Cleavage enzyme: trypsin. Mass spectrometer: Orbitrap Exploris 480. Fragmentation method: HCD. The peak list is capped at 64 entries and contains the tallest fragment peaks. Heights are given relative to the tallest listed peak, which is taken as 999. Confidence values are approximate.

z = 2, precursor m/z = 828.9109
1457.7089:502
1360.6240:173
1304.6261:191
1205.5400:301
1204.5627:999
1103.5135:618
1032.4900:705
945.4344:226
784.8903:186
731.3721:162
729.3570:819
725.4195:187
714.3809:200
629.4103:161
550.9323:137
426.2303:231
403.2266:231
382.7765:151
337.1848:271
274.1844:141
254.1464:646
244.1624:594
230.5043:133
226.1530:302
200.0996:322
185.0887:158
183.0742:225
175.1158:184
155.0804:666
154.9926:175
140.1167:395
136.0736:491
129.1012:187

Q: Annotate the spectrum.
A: 155.0804 = internal PG, 175.1158 = y1, 183.0742 = b2-NH3, 200.0996 = b2, 254.1464 = internal PGV, 274.1844 = y2, 403.2266 = y3, 426.2303 = internal PGVTA, 729.3570 = y14²⁺, 731.3721 = y6, 784.8903 = y15-NH3²⁺, 945.4344 = y8, 1032.4900 = y9, 1103.5135 = y10, 1204.5627 = y11, 1457.7089 = y14

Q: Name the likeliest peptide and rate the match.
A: {"AQPGVTASDVNVDEVR": 0.99}